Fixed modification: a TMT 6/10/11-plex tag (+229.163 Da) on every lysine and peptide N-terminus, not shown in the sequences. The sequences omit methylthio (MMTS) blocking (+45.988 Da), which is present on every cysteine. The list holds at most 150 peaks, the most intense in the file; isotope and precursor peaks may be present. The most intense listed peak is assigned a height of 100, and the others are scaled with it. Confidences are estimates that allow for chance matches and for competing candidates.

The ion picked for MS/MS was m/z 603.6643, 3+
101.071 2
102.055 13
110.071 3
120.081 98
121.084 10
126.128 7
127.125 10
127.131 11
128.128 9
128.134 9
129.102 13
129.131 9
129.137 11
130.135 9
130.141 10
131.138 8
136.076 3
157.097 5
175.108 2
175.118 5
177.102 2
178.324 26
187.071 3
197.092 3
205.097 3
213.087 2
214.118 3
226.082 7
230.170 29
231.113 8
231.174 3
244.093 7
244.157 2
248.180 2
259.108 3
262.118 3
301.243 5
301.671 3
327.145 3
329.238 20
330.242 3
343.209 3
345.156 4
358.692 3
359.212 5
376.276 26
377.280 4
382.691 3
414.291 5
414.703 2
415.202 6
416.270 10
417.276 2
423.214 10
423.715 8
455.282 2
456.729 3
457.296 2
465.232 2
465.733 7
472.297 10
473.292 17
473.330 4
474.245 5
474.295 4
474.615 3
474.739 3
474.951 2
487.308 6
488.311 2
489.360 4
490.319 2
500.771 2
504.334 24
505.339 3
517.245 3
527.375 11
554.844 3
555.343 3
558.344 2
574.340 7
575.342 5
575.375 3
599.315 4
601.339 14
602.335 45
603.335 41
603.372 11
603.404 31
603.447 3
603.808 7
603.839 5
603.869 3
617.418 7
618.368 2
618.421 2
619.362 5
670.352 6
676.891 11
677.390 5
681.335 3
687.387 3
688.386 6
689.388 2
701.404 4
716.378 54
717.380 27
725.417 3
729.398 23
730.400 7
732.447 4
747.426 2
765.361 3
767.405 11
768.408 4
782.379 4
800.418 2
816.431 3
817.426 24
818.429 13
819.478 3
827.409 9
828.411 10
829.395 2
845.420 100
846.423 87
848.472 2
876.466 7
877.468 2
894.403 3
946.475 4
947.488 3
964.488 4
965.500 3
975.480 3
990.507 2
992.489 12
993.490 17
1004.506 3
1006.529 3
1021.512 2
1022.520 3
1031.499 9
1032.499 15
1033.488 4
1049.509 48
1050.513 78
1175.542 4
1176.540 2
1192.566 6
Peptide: ELEQFNSDIQK (very high, 99%)
PTMs: only the fixed ones; Matched intensity: 28%; Source protein: Dystrophin (Dmd, P11531)
Fragment assignments:
ion	m/z
immonium Q	101.071
immonium E	102.055
immonium F	120.081
immonium F M+1	121.084
reporter	126.128
reporter	127.125
reporter	127.131
reporter	128.128
reporter	128.134
reporter	129.131
reporter	129.137
reporter	130.135
reporter	130.141
reporter	131.138
intact tag	230.170
intact tag M+1	231.174
y2-NH3^2	244.157
b1	359.212
y1	376.276
y1 M+1	377.280
b2	472.297
y2-NH3	487.308
y2-NH3 M+1	488.311
y2	504.334
y2 M+1	505.339
b3	601.339
y3	617.418
y3 M+1	618.421
a4	701.404
b4	729.398
b4 M+1	730.400
y4	732.447
y5	819.478
a5	848.472
b5	876.466
b5 M+1	877.468
b6	990.507
b8-NH3	1175.542
b8-NH3 M+1	1176.540
b8	1192.566

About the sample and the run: Taxonomy: Mus musculus. Protease used: trypsin. The instrument used was Orbitrap Fusion Lumos.